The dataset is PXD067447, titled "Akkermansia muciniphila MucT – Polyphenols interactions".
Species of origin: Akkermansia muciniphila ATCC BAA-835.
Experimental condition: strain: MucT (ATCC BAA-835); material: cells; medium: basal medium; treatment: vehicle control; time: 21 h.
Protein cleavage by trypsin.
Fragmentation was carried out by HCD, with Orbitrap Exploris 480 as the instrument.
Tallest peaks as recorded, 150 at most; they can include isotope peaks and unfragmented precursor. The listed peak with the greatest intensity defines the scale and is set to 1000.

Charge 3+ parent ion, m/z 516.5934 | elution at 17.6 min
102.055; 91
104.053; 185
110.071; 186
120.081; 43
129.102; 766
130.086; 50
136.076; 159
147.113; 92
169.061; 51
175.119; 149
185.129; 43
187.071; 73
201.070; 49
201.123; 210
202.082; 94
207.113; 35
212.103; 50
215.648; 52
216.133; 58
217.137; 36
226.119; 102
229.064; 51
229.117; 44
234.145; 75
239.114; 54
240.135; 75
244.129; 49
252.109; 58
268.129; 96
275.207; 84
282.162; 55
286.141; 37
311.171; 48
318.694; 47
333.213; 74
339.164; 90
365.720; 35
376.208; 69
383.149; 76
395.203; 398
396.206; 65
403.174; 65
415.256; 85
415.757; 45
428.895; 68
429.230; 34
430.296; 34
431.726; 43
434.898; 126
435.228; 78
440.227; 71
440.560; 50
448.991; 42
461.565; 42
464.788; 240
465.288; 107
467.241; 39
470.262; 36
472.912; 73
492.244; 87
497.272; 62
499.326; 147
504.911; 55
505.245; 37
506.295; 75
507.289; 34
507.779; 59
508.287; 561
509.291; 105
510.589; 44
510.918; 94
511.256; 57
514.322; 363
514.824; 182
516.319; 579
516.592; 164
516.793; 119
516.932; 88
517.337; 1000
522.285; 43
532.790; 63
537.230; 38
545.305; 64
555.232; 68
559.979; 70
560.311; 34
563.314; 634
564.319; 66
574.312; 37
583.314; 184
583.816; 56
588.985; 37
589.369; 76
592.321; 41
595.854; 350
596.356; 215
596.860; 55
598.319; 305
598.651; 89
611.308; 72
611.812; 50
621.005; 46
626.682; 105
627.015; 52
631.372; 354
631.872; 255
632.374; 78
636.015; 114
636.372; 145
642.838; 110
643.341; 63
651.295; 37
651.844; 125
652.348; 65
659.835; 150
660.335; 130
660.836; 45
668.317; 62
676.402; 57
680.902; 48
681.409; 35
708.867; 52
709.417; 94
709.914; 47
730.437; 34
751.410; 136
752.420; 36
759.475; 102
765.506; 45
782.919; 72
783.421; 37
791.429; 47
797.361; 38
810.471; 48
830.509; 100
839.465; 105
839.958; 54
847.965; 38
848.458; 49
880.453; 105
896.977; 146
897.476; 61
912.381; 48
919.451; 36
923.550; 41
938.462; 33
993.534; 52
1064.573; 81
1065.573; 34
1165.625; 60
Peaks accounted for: y1+ +R at 175.119; y3+ +GY at 395.203; y4+ +L at 508.287; y5++ +K at 318.694; y6+ +D at 751.410; y6++ at 376.208; y7+ +E at 880.453; y8+ +L at 993.534; y8++ at 497.272; y9+ +A at 1064.573; y9++ at 532.790; y10+ +T at 1165.625; y10++ at 583.314; y11++ +H at 651.844; y11+++ at 434.898; y12++ +N at 708.867; y12+++ at 472.912; b3+ +MNH at 383.149; b5+ +TA at 555.232; b6+ +L at 668.317; b7+ +E at 797.361; b8+ +D at 912.381; y7-H2O++ at 431.726; y10-H2O++ at 574.312; y11-H2O++ at 642.838; b2-NH3+ at 229.064; b6-NH3+ at 651.295; prec-H2O+++ at 510.589; prec-NH3+++ at 510.918; prec+++ at 516.592; imm(E) at 102.055; imm(M) at 104.053; imm(H) at 110.071; imm(Y) at 136.076; y3+ isotope at 396.206; y11+++ isotope at 435.228; y4+ isotope at 509.291; prec-NH3+++ isotope at 511.256; prec+++ isotope at 516.932; y10++ isotope at 583.816; y11-H2O++ isotope at 643.341; y11++ isotope at 652.348; y9+ isotope at 1065.573
Candidate peptides:
1. MNHTALEDKLGYR	99%
Elemental formula: C66H106N20O21S
Monoisotopic mass: 1546.7562 Da
Mass error: +1.4 ppm
Bond coverage: 11 of 12
From protein: Ribonuclease 3 (rnc, B2UPF8)
Species: Akkermansia muciniphila
Measured neutral mass: 1546.758 Da
Order not fixed by the main ion series: G11-Y12